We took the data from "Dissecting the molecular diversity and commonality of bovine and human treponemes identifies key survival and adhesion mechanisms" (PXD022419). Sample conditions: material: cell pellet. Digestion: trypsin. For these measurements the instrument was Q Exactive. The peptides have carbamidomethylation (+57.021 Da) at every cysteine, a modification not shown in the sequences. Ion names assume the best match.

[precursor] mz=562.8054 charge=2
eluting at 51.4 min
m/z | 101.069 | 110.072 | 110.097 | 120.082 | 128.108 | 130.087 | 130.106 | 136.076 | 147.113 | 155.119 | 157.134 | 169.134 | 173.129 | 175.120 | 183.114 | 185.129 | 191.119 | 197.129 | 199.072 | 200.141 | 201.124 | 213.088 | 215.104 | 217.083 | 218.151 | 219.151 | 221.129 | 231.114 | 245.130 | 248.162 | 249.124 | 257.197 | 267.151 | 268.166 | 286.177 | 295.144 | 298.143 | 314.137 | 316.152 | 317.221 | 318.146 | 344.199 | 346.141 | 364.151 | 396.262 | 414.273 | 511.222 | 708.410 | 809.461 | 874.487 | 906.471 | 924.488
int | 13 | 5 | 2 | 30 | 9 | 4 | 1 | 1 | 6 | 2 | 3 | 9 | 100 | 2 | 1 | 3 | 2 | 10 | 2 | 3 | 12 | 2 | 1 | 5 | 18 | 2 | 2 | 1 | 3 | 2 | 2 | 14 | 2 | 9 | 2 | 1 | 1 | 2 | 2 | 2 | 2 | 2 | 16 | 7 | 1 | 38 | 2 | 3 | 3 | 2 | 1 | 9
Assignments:
y1 +K: 147.113
y2 +A: 218.151
y3 +V: 317.221
y4 +P: 414.273
y6 +FF: 708.410
y7 +T: 809.461
y8 +D: 924.488
b2 +TV: 201.124
b3 +D: 316.152
y1-NH3: 130.087
y2-H2O: 200.141
y4-H2O: 396.262
y8-H2O: 906.471
b2-H2O: 183.114
b3-H2O: 298.143
a2: 173.129
PV-CO internal: 169.134
PV internal: 197.129
DT-H2O internal: 199.072
VD internal: 215.104
DT internal: 217.083
TF-CO internal: 221.129
TF-H2O internal: 231.114
FP internal: 245.130
TF internal: 249.124
FF-CO internal: 267.151
PVA internal: 268.166
FF internal: 295.144
FPV internal: 344.199
DTF-H2O internal: 346.141
DTF internal: 364.151
DTFF internal: 511.222
imm F: 120.082
y2 M+1: 219.151
Top candidate: TVDTFFPVAK [0.99]
PTMs: none
Elemental formula: C54H81N11O15
Theoretical neutral mass: 1123.5914 Da
Explained intensity: 82%
Bond coverage: 7 of 9
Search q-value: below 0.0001